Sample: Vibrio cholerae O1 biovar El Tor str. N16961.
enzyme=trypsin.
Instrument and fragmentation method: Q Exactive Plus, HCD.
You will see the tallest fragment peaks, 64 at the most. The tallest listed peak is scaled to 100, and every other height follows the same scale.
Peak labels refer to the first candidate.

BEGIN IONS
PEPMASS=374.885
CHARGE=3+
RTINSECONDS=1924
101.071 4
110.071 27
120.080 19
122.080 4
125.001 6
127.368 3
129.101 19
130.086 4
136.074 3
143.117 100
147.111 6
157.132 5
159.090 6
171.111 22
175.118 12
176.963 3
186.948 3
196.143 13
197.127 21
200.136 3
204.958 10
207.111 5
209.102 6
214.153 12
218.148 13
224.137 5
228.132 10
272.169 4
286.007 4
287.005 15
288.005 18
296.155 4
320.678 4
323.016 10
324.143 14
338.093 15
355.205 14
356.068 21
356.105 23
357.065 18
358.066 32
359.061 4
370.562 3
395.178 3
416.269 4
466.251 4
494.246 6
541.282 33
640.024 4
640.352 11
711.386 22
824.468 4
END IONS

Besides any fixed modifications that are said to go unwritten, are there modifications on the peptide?
No.

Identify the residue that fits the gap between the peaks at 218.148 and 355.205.
The step is 137.057; histidine (H) has residue mass 137.059 and matches it.

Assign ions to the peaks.
y1+ +K (147.111), y2+ +A (218.148), y3+ +H (355.205), y4+ +W (541.282), y5+ +V (640.352), y5++ (320.678), y6+ +A (711.386), y7+ +L (824.468), b2+ +AV (171.111), y1-H2O+ (129.101), y1-NH3+ (130.086), y2-H2O+ (200.136), a2+ (143.117), int. HA (209.102), int. VQ (228.132), int. WH (324.143), int. WHA (395.178), int. AVWH (494.246), immonium Q (101.071), immonium H (110.071), immonium W (159.090)

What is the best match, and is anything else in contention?
#1 AVQLAVWHAK (prob. 0.99)